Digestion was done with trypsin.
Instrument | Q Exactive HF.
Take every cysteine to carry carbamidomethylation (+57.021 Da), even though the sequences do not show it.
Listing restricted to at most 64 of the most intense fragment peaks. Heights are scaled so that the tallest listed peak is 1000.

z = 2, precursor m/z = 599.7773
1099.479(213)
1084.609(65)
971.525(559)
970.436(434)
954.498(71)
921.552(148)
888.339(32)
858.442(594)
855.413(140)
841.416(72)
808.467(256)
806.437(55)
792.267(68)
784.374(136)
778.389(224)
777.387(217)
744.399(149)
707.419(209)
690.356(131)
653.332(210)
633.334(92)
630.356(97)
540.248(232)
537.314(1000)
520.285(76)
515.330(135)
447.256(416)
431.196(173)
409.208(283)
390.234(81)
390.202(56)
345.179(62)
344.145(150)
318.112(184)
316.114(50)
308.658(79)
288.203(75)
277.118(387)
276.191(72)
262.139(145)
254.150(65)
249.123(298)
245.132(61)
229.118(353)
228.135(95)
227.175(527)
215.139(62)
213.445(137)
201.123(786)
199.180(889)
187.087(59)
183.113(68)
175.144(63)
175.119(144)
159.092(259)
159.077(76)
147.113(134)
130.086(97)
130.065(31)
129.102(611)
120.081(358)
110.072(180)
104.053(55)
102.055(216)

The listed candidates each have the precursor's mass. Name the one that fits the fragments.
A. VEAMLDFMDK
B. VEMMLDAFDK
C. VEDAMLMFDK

It's C: VEDAMLMFDK. Looking at matched b and y ions, we get 7 for A, 6 for B and 11 for C.

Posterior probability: 0.99
Explained peaks:
201.123  a(2)
129.102  y(1)-H2O
970.436  y(8)
120.081  imm. F
229.118  b(2)
409.208  y(3)
540.248  y(4)
102.055  imm. E
1099.479  y(9)
653.332  y(5)
318.112  internal DAM
431.196  internal DAML
344.145  b(3)
262.139  y(2)
855.413  y(7)
784.374  y(6)
147.113  y(1)
130.086  y(1)-NH3
104.053  imm. M
316.114  internal EDA